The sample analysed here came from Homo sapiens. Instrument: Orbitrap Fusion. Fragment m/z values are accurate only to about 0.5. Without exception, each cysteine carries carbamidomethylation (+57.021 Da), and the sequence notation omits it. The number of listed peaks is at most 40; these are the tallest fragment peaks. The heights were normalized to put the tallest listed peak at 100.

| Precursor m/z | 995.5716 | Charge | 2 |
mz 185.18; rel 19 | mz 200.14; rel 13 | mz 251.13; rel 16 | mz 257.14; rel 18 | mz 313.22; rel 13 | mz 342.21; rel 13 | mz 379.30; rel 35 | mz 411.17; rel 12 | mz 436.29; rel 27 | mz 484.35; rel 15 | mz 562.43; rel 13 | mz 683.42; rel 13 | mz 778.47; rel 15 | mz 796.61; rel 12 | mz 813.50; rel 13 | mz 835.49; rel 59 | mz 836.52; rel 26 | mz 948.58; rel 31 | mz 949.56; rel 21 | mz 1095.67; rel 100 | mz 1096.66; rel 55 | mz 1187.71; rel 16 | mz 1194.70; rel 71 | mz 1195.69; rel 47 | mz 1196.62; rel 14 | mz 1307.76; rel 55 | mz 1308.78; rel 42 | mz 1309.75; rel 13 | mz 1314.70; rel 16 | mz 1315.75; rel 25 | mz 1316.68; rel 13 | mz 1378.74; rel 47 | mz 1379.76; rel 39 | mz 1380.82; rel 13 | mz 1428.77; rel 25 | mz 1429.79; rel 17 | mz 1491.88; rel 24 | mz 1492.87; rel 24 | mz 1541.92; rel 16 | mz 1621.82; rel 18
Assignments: 185.18 is y1 | 200.14 is b2 | 257.14 is b3 | 342.21 is a4 | 379.30 is y3 | 436.29 is y4 | 683.42 is b7 | 778.47 is y7 or b8-H2O | 796.61 is b8 | 835.49 is y8 | 836.52 is y8 isotope | 948.58 is y9 | 949.56 is y9 isotope | 1095.67 is y10 | 1096.66 is y10 isotope | 1194.70 is y11 | 1195.69 is y11 isotope | 1307.76 is y12 | 1308.78 is y12 isotope | 1378.74 is y13 | 1379.76 is y13 isotope | 1491.88 is y14 | 1492.87 is y14 isotope
Top candidate: AQGLELALVFLGQTLGPPR(+10) (prob. 0.99)
Theoretical neutral mass: 1989.1287 Da
Matched intensity: 75%
From protein: Integrator complex assembly factor BRAT1 (BRAT1, Q6PJG6)
Taxon: Homo sapiens
Measured neutral mass: 1989.129 Da